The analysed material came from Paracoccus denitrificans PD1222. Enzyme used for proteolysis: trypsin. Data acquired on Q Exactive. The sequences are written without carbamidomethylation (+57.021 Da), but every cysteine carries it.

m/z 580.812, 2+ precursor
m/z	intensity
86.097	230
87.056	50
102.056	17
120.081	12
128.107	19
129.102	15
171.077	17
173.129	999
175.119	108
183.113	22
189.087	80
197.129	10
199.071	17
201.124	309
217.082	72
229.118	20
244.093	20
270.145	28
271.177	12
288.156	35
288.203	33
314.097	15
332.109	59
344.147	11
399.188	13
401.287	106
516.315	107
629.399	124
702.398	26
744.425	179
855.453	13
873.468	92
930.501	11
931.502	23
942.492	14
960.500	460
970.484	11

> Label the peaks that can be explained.
173.13 -> a(2), 960.50 -> y(8), 201.12 -> b(2), 86.10 -> imm(L/I), 744.43 -> y(6), 629.40 -> y(5), 175.12 -> y(1), 516.32 -> y(4), 401.29 -> y(3), 873.47 -> y(7), 189.09 -> internal-SE-CO, 217.08 -> internal-SE, 332.11 -> internal-SED, 288.16 -> b(3), 288.20 -> y(2), 270.15 -> b(3)-H2O, 183.11 -> b(2)-H2O, 229.12 -> internal-DI, 102.06 -> imm(E), 199.07 -> internal-SE-H2O, 314.10 -> internal-SED-H2O, 942.49 -> y(8)-H2O, 399.19 -> b(4)-H2O, 855.45 -> y(7)-H2O, 271.18 -> y(2)-NH3, 344.15 -> internal-DID

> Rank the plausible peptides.
SLSEDIDLLR
Confidence: 0.99
Not ruled out: -

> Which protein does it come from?
Chromosomal replication initiator protein DnaA (dnaA, A1B5X3), residues 434 to 443.

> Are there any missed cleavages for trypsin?
No, none.

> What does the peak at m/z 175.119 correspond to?
Ion: y(1). m/z: 175.119. Corresponds to the last residue (R), charge 1+.